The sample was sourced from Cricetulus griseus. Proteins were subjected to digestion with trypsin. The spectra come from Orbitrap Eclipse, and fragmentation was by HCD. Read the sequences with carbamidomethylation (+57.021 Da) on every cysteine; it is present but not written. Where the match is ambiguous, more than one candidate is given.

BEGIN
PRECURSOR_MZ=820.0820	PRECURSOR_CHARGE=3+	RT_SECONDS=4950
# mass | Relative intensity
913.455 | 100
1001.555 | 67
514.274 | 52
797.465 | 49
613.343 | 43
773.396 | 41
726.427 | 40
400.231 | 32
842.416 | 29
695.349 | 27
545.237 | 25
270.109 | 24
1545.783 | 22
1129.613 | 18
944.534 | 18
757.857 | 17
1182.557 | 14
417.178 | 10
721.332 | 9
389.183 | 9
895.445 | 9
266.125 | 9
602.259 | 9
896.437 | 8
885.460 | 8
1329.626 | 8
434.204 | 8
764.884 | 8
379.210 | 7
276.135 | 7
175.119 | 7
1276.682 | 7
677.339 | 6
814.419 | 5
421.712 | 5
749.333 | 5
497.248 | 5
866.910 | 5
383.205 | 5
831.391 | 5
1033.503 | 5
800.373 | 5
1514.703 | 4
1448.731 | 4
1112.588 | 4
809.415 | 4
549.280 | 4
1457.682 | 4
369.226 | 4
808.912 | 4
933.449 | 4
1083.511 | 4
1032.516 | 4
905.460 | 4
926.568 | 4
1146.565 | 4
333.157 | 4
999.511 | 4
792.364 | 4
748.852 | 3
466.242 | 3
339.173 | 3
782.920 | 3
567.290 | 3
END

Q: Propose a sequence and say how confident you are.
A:
- HQISTQFAPGDFQGFALVNPQR | 0.99

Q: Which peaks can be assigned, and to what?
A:
913.46: b8
1001.56: y9
514.27: y4
797.47: y7
613.34: y5
773.40: y14(2+)
726.43: y6
400.23: y3
842.42: b7
695.35: b6
545.24: int(PGDFQ)
270.11: int(PGD)
1545.78: y14
1129.61: y10
944.53: y8
757.86: b14(2+)
1182.56: b11
417.18: int(PGDF)
895.45: b8-18
266.13: b2
602.26: int(PGDFQG)
885.46: a8
1329.63: b12
764.88: y14-17(2+)
379.21: b3
276.14: int(QF)
175.12: y1
1276.68: y11
677.34: b6-18
814.42: a7
421.71: b7(2+)
497.25: y4-17
866.91: b16(2+)
383.21: y3-17
831.39: b15(2+)
1514.70: b14
1448.73: y13
1112.59: y10-17
809.42: y15(2+) 13C
549.28: b5-18
1457.68: b13
808.91: y15(2+)
333.16: int(FQG)
748.85: b14-18(2+)
466.24: b4
339.17: b6-18(2+)
567.29: b5

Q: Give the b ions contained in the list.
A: b2, b3, b4, b5, b6, b7, b8, b11, b12, b13, b14, b15 and b16.

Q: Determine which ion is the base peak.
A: The peak at m/z 913.455 is b8: the first 8 residues (HQISTQFA), charge 1+.